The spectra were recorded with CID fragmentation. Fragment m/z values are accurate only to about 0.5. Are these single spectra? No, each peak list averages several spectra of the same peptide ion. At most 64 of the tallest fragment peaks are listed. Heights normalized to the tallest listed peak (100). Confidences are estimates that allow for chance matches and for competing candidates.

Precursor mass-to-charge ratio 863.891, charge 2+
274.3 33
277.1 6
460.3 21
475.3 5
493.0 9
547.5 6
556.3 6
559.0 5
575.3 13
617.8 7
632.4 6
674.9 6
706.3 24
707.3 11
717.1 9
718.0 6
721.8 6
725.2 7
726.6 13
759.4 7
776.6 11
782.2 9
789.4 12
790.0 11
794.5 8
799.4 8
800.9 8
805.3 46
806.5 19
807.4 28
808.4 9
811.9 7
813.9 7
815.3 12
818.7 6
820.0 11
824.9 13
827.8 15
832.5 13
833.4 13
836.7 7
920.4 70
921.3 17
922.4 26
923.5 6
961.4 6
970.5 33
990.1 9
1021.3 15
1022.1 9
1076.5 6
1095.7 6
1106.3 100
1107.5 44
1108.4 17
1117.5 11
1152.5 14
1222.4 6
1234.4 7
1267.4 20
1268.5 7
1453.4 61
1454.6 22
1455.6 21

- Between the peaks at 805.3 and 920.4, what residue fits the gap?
  Observed difference: 115.1. Matching residue: aspartate (D). Residue mass: 115.0.

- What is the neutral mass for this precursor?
  A neutral mass of 1725.767 Da follows from (m/z − 1.00728) × 2.

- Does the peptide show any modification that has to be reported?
  No modification to report.

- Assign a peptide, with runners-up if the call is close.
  {"FETDKWDVMDADVR": "99%"}

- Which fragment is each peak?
  274.3 y2
460.3 y4
575.3 y5
706.3 y6
805.3 y7
920.4 y8
1106.3 y9
1234.4 y10
617.8 y10++
277.1 b2
493.0 b4
807.4 b6
922.4 b7
1021.3 b8
1152.5 b9
1267.4 b10
1453.4 b12
475.3 b4-H2O
789.4 b6-H2O
707.3 y6 M+1
808.4 b6 M+1
921.3 y8 M+1
923.5 b7 M+1
1107.5 y9 M+1
1268.5 b10 M+1
1454.6 b12 M+1